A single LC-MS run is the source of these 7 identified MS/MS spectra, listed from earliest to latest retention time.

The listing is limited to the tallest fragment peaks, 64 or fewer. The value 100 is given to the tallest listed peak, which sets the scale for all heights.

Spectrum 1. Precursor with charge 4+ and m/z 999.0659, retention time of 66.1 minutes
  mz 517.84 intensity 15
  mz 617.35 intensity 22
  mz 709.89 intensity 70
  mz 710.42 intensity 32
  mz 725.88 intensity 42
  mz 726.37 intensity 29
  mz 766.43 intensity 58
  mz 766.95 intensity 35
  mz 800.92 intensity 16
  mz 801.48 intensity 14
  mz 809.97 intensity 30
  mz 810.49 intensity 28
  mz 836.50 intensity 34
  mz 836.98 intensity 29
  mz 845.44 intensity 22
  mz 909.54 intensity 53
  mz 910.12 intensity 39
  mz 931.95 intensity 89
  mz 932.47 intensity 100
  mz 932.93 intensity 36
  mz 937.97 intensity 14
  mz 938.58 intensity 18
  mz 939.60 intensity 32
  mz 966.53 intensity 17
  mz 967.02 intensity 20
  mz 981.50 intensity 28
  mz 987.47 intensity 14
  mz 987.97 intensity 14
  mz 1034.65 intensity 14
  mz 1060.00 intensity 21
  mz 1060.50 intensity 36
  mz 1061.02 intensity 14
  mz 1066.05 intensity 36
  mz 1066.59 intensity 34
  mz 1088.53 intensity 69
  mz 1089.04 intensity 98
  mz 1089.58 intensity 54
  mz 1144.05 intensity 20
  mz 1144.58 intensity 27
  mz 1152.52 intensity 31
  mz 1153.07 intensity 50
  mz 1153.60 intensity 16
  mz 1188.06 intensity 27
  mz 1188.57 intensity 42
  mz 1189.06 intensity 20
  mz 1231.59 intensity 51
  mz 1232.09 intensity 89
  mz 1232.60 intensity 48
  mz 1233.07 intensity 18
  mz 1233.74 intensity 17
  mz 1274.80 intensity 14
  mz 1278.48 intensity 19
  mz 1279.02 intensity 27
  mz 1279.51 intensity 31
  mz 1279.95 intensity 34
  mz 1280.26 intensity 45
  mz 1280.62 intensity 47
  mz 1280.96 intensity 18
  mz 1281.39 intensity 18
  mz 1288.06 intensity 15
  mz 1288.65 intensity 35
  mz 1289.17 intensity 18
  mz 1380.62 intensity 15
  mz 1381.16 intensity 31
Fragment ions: 517.84 (b4²⁺) | 617.35 (b6²⁺) | 726.37 (y22³⁺ or y14²⁺) | 766.43 (b9²⁺) | 809.97 (b10²⁺) | 845.44 (b11²⁺) | 909.54 (b12²⁺) | 932.47 (y18²⁺) | 966.53 (b14²⁺) | 1034.65 (b4) | 1060.50 (y21²⁺) | 1066.05 (b16²⁺) | 1089.04 (y22²⁺) | 1153.07 (y23²⁺) | 1188.57 (y24²⁺) | 1232.09 (y25²⁺) | 1288.65 (y26²⁺) | 1381.16 (y28²⁺)
Sequences that fit: {"(tmtpro)-K(tmtpro)ILAAQGQLSAQGGAQPSVEAPAAPRPTATQLTR": "good, 90%"}
Modified residues: a TMTpro tag on the N-terminus and a TMTpro tag on K1 | Explained intensity: 36% | Order not shown by the fragments: K1-A4, A5-Q6, G7-Q8, A15-Q16, P17-R34

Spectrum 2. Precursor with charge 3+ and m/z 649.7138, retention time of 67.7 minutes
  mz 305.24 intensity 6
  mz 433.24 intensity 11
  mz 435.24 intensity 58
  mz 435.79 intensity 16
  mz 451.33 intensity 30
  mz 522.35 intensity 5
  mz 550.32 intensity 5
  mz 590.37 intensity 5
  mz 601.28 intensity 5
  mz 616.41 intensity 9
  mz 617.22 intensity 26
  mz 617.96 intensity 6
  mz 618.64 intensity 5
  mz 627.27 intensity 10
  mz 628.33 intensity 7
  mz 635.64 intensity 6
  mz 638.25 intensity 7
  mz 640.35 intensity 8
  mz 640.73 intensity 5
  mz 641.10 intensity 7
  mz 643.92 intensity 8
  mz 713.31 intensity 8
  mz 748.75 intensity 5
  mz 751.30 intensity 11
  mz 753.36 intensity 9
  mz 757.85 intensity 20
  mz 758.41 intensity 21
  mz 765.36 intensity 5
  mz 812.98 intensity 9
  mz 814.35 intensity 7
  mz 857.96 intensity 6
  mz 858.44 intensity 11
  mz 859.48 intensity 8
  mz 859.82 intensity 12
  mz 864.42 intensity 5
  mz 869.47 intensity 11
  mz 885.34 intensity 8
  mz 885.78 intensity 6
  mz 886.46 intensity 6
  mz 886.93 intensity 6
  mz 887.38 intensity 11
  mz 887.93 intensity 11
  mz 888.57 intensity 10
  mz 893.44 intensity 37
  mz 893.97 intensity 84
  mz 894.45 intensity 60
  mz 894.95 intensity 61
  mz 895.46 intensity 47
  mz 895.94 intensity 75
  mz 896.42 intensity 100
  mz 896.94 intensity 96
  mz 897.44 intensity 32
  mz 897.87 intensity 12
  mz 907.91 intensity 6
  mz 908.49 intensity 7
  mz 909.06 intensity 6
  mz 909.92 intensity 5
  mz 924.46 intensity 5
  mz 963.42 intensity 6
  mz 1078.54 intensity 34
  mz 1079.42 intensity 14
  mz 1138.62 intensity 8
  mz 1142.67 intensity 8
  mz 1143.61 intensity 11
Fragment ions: 433.24 (y1-H2O) | 451.33 (y1) | 643.92 (precursor-H2O³⁺) | 765.36 (y10²⁺) | 887.38 (y5)
Sequences that fit: {"(tmtpro)-LLHTQYHAVEK(tmtpro)": "good, 90%"}
Modified residues: a TMTpro tag on the N-terminus and a TMTpro tag on K11 | Explained intensity: 6% | Order not shown by the fragments: L2-Y6, H7-E10

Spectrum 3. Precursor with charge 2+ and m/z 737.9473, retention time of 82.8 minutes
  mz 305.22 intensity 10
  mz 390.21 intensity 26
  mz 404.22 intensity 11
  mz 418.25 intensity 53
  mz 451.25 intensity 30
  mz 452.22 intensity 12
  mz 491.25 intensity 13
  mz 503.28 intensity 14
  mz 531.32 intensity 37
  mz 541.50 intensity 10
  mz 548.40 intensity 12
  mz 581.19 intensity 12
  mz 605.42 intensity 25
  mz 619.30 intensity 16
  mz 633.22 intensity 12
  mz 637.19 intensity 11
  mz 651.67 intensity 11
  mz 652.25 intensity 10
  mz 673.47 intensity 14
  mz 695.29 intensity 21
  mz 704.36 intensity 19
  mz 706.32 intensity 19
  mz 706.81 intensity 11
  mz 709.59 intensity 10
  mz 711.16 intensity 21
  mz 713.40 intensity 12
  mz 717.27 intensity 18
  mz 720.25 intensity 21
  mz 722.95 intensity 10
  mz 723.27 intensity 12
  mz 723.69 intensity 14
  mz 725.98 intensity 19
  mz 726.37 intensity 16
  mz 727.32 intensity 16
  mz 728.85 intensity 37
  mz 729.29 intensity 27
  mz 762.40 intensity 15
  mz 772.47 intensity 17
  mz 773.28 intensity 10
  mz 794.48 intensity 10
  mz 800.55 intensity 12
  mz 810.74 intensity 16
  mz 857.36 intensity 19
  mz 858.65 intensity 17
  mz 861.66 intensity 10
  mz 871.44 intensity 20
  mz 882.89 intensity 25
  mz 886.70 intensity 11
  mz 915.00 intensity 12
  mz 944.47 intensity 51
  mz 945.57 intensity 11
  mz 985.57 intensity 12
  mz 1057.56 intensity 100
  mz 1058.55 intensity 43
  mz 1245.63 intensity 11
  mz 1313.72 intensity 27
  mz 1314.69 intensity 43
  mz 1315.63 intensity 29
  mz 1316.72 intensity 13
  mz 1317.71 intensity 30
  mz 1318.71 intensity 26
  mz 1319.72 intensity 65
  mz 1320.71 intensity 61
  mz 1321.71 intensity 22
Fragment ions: 390.21 (a1) | 418.25 (b1) | 503.28 (y5 or a2) | 531.32 (b2) | 713.40 (y7) | 728.85 (precursor-H2O²⁺) | 762.40 (b5) | 800.55 (y8) | 857.36 (y9) | 944.47 (y10) | 945.57 (y10 isotope) | 1057.56 (y11) | 1058.55 (y11 isotope)
Sequences that fit: {"(tmtpro)-IISGSPLGSLAR": "firm, 99%"}
Modified residues: a TMTpro tag on the N-terminus | Explained intensity: 31% | Order not shown by the fragments: P6-R12

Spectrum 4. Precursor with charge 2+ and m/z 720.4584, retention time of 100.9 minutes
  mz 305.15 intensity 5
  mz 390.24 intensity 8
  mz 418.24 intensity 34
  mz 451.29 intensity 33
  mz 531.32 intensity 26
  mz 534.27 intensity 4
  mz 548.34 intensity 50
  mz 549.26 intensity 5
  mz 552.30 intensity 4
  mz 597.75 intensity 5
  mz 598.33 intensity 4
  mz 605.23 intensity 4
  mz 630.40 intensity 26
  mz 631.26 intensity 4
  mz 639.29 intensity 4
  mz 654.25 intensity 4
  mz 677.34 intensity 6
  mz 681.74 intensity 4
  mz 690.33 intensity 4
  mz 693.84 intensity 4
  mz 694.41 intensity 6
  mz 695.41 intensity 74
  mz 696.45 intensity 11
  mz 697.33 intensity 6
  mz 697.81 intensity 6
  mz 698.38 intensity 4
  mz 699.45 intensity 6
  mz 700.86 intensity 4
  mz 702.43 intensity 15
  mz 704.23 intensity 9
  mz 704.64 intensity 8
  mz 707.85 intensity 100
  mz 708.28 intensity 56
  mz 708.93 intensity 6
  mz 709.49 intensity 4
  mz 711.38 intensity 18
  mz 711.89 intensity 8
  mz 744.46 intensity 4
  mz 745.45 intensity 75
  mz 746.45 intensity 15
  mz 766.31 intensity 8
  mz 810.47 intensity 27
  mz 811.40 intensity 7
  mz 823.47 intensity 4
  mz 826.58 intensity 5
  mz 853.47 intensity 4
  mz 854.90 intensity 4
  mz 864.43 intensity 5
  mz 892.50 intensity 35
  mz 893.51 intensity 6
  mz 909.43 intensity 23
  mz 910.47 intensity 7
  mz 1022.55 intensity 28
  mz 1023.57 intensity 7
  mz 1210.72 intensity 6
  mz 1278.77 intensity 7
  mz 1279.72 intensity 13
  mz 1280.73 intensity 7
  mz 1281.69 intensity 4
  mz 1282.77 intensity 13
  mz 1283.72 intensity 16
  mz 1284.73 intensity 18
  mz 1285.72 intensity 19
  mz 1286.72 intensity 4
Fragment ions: 390.24 (a1) | 418.24 (b1) | 451.29 (y1) | 531.32 (b2) | 548.34 (y2) | 549.26 (y2 isotope) | 630.40 (b3) | 631.26 (b3 isotope) | 677.34 (y3-H2O) | 695.41 (y3) | 696.45 (y3 isotope) | 711.38 (precursor-H2O²⁺) | 745.45 (b4) | 746.45 (b4 isotope) | 810.47 (y4) | 811.40 (y4 isotope) | 892.50 (b5) | 893.51 (b5 isotope) | 909.43 (y5) | 910.47 (y5 isotope) | 1022.55 (y6) | 1023.57 (y6 isotope)
Sequences that fit: {"(tmtpro)-LLVDFPK(tmtpro)": "firm, 99%"}
Modified residues: a TMTpro tag on the N-terminus and a TMTpro tag on K7 | Explained intensity: 55% | Order not shown by the fragments: none

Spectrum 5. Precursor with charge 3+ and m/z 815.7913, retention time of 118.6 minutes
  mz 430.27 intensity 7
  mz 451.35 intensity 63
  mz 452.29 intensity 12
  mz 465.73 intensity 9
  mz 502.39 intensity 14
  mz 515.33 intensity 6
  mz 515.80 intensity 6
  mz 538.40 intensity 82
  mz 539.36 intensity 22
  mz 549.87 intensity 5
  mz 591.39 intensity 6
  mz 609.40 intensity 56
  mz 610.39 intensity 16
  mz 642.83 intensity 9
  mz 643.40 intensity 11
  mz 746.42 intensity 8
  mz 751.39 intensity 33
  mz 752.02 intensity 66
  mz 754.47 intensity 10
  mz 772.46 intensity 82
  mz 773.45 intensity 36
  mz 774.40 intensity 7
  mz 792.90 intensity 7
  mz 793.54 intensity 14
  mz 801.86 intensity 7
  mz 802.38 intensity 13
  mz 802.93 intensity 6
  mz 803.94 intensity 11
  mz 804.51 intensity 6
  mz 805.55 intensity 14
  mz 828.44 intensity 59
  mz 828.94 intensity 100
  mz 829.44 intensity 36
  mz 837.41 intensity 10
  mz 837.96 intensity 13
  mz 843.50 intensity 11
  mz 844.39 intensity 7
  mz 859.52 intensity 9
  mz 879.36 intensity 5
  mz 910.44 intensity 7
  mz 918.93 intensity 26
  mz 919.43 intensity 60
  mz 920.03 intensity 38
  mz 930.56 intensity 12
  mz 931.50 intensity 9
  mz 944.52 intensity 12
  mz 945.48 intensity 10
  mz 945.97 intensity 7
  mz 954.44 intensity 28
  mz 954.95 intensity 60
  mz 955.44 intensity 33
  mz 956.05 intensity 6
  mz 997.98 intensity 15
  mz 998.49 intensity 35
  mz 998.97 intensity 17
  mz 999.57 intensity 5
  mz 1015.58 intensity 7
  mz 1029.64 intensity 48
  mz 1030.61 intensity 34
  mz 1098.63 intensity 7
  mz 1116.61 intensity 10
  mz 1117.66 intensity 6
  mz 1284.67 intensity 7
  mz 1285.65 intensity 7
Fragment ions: 451.35 (y1) | 452.29 (y1 isotope) | 515.33 (b7²⁺) | 538.40 (y2) | 539.36 (y2 isotope) | 549.87 (b8-H2O²⁺) | 591.39 (y3-H2O) | 609.40 (y3) | 610.39 (y3 isotope) | 642.83 (b9-H2O²⁺) | 746.42 (b4) | 751.39 (b11²⁺) | 754.47 (y4-H2O) | 772.46 (y4) | 773.45 (y4 isotope) | 792.90 (b12-H2O²⁺) | 802.38 (b12²⁺) | 828.44 (b13-H2O²⁺) | 837.96 (b13²⁺) | 843.50 (y5) | 844.39 (y5 isotope) | 859.52 (b5) | 919.43 (b14²⁺) | 930.56 (b6) | 944.52 (y6) | 954.95 (b15²⁺) | 998.49 (b16²⁺) | 1015.58 (y7) | 1029.64 (b7) | 1030.61 (b7 isotope) | 1098.63 (b8-H2O) | 1116.61 (b8) | 1117.66 (b8 isotope) | 1284.67 (b9-H2O)
Sequences that fit: {"(tmtpro)-EIAQLAVSWQATAYASK(tmtpro)": "firm, 99%"}
Modified residues: a TMTpro tag on the N-terminus and a TMTpro tag on K17 | Explained intensity: 62% | Order not shown by the fragments: E1-Q4, W9-Q10

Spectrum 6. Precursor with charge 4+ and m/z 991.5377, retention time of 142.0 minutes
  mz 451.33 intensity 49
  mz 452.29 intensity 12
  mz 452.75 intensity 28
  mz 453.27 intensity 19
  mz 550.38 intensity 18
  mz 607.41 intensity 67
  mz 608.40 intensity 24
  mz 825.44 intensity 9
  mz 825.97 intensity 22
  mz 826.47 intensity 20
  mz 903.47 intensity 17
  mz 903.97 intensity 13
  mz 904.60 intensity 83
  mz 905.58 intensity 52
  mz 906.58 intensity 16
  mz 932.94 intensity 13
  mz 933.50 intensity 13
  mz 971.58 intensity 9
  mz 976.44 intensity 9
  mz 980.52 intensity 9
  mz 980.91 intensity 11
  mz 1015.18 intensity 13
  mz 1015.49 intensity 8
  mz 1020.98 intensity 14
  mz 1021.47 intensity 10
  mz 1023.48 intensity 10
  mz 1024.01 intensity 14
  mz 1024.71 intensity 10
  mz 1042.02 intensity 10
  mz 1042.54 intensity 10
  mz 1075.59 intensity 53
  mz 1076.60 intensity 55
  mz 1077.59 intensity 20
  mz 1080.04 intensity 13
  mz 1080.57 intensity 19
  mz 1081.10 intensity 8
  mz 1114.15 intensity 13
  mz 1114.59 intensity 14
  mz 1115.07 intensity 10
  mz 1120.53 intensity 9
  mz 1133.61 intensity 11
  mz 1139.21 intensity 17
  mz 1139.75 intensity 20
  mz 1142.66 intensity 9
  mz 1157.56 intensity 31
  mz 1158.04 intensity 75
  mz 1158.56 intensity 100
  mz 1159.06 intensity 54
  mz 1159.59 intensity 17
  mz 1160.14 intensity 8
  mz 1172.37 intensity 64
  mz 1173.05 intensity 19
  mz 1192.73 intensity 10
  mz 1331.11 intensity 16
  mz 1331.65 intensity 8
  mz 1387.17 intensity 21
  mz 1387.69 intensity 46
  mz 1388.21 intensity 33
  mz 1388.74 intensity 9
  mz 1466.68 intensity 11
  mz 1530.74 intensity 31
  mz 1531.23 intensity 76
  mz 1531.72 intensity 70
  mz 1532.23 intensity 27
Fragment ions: 451.33 (y1) | 452.29 (y1 isotope) | 452.75 (y6²⁺) | 550.38 (y2) | 607.41 (y3) | 608.40 (y3 isotope) | 825.44 (y13²⁺) | 904.60 (y6) | 905.58 (y6 isotope) | 976.44 (b5) | 1023.48 (b15²⁺) | 1042.02 (y16²⁺) | 1075.59 (b6) | 1080.04 (b16²⁺) | 1158.04 (b17²⁺) | 1530.74 (b24²⁺)
Sequences that fit: {"(tmtpro)-LDQEWVPYSTSASLYIRPTFIGTEPSLGVK(tmtpro)": "good, 90%"}
Modified residues: a TMTpro tag on the N-terminus and a TMTpro tag on K30 | Explained intensity: 34% | Order not shown by the fragments: L1-W5, P7-L14, P18-E24, P25-L27

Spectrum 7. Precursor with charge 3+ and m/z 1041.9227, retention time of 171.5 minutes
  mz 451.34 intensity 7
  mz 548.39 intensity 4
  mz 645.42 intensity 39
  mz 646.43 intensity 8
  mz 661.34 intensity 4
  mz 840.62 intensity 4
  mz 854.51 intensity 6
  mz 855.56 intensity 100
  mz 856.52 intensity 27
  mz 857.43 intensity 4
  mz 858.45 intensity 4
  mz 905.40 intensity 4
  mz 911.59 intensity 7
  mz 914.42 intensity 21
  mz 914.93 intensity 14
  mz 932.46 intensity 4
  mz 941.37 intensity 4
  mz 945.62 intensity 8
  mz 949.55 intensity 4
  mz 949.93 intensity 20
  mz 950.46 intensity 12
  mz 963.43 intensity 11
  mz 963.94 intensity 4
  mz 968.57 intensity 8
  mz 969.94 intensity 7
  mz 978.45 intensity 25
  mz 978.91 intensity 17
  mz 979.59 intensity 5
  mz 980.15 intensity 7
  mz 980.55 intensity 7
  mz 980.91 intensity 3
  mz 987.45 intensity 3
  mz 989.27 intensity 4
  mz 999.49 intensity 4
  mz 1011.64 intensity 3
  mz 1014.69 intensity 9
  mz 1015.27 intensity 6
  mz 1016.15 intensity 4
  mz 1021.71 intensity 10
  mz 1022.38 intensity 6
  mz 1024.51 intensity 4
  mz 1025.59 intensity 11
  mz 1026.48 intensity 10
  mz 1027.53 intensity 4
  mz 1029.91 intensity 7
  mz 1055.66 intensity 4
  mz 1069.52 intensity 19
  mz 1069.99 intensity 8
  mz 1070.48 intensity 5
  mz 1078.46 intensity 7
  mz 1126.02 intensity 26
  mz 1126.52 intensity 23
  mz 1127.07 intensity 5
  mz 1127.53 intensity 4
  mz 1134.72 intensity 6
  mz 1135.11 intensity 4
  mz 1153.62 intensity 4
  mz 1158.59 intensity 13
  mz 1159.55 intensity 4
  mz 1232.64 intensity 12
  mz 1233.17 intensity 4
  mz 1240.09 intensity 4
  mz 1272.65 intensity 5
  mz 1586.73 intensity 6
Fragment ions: 451.34 (y1) | 548.39 (y2) | 645.42 (y3) | 646.43 (y3 isotope) | 855.56 (y5) | 856.52 (y5 isotope) | 914.93 (b13²⁺) | 932.46 (b5) | 949.93 (b14²⁺) | 968.57 (y6) | 978.45 (b15²⁺) | 1055.66 (y7) | 1069.52 (b17-H2O²⁺) | 1126.02 (b18-H2O²⁺) | 1135.11 (b18²⁺) | 1158.59 (b7) | 1159.55 (b7 isotope) | 1272.65 (b8) | 1586.73 (b11)
Sequences that fit: {"(tmtpro)-YSDFDLLNNSLQIAGLSLPLPPK(tmtpro)": "good, 90%"}
Modified residues: a TMTpro tag on the N-terminus and a TMTpro tag on K23 | Explained intensity: 52% | Order not shown by the fragments: Y1-D5, N9-L11, Q12-I13, P19-L20

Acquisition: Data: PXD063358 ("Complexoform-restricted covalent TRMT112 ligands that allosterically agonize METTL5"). The analysed material came from Homo sapiens. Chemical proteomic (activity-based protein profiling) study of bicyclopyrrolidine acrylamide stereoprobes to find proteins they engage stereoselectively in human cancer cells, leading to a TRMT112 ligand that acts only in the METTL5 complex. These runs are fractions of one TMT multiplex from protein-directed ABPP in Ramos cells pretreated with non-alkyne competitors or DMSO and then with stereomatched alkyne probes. Ramos cells treated with competitors (50 µM, 3 h) then alkyne probes (10 µM, 1 h); lysate click-conjugated to biotin-azide, streptavidin-enriched, on-bead trypsin digest, TMT labelled, fractionated; C18 nanoLC, Orbitrap MS3-based TMT quantification. Sample conditions: strain: Ramos; material: cells; extract: streptavidin enrichment of probe-labelled proteins (protein-directed ABPP); method: TMT multiplex, MS3, Orbitrap; multiplexed conditions: DMSO or competitors FWG-1A, FWG-1B, FWG-2A, FWG-2B (50 µM, 3 h) followed by alkyne probes FWG-3A, FWG-3B, FWG-4A, FWG-4B (10 µM, 1 h); fraction: 10. The proteins had been digested by trypsin. Precursor fragmentation: CID. Expect fragment mass errors of up to 0.5 m/z.